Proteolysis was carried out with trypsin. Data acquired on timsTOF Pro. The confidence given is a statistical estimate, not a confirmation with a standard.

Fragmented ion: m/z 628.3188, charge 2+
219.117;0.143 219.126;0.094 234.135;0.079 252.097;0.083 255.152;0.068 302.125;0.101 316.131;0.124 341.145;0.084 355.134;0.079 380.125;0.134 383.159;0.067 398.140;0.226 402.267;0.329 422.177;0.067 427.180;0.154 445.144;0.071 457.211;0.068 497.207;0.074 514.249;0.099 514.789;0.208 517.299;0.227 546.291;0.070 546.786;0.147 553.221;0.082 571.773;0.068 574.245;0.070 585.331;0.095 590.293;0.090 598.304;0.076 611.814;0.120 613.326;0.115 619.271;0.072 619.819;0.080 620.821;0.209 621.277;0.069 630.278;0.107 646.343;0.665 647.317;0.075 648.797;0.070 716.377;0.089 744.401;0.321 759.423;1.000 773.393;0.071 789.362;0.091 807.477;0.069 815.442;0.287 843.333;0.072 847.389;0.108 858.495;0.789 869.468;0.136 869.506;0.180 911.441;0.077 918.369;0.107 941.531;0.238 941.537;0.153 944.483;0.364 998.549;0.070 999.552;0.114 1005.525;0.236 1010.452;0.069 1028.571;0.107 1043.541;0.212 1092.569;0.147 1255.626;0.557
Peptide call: YSM[Oxidation]VLEDGVVK [99%]
Modified residues: oxidation on M3 | Theoretical neutral mass: 1254.6166 Da | Precursor mass error: +5.1 ppm | Share of listed intensity explained: 51% | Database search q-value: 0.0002 | Measured neutral mass: 1254.623 Da
Assigned peaks:
- y4, 402.267
- y5, 517.299
- y6, 646.343
- y7, 759.423
- y8, 858.495
- y9, 1005.525
- y10, 1092.569
- y10++, 546.786
- b3, 398.140
- b4, 497.207
- b9, 1010.452
- y9-CH4SO, 941.531
- y10-CH4SO, 1028.571
- y10-CH4SO++, 514.789
- b3-H2O, 380.125
- b5-CH4SO, 546.291
- b8-CH4SO, 847.389
- p, 1255.626